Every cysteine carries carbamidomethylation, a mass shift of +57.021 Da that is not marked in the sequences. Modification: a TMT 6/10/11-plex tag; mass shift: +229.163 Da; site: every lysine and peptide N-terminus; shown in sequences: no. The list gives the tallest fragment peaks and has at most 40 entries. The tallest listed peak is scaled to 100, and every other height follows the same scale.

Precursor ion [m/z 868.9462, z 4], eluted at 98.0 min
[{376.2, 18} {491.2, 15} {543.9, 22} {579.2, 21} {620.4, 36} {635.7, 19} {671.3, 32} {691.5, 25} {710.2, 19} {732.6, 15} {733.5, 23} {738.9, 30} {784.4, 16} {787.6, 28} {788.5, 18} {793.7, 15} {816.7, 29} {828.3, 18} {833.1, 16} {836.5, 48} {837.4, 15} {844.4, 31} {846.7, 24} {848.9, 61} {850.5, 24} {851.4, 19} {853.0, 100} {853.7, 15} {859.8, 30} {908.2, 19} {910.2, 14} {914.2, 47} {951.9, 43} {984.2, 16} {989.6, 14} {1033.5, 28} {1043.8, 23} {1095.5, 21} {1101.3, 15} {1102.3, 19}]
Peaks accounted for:
376.2	y1 +K
491.2	y2 +D
620.4	y3 +E
733.5	y4 +I
1095.5	y7 +SM(ox)Q
828.3	y12++
1102.3	y17++
1043.8	y24+++
543.9	b6++
671.3	b9++ +AIA
853.0	b12++ +VTY
910.2	b13++ +N
710.2	b16+++ +HDG
793.7	b18+++ +SY
914.2	b21+++ +SM(ox)Q
951.9	b22+++ +I
Potential peptides: {"DGKNNVAIAVTYNHDGSYSM(ox)QIEDK": "secure"}
Elemental formula: C141[13C]12H241N36[15N]3O50S; Monoisotopic mass: 3471.7549 Da; Precursor error: +0.2 ppm; Bond coverage: 12 of 24; Protein: Methylcrotonoyl-CoA carboxylase subunit alpha, mitochondrial (MCCC1, Q96RQ3); Residues: 557-581; Order taken from the database: G2-V6, A7-I8, V10-Y12, H14-G16, S17-Y18, S19-Q21

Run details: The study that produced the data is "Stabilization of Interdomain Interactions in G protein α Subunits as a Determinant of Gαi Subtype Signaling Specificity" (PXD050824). The biological source of the sample is Homo sapiens. The peptides result from digestion with trypsin. MS2 spectra: CID, acquired on Orbitrap Fusion. The fragment scans are low resolution (about ±0.5 m/z).